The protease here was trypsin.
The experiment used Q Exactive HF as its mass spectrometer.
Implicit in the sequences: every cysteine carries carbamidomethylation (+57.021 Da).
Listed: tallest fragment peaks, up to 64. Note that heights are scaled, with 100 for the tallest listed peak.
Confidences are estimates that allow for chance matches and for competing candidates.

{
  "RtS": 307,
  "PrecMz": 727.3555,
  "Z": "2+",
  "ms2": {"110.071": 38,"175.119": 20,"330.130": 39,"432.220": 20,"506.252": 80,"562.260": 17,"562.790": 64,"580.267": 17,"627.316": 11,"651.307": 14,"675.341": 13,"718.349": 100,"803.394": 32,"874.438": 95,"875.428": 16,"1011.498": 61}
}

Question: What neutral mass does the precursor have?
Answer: Computed: 1452.696 Da. Method: (m/z − 1.00728) × 2.

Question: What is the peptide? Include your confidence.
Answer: EAELHAQKDQER
Confidence: 99%
Alternative assignments: none found

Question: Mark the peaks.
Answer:
718.349  precursor-H2O++
874.438  y7+
506.252  y8++
562.790  y9++
1011.498  y8+
330.130  b3+
110.071  imm(H)
803.394  y6+
175.119  y1+
432.220  y3+
562.260  b5-H2O+
580.267  b5+
651.307  b6+
675.341  y5+
627.316  y10++

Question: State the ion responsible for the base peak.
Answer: The ion at m/z 718.349 is precursor-H2O++, corresponding to the whole peptide after loss of water.

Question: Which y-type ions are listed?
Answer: y1, y3, y5, y6, y7, y8, y9 and y10.

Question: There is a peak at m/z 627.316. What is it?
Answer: mz=627.316; ion=y10++; description=the last 10 residues (ELHAQKDQER), charge 2+

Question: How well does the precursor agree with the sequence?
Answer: By calculation the m/z is 727.3551, which means an error of +0.5 ppm.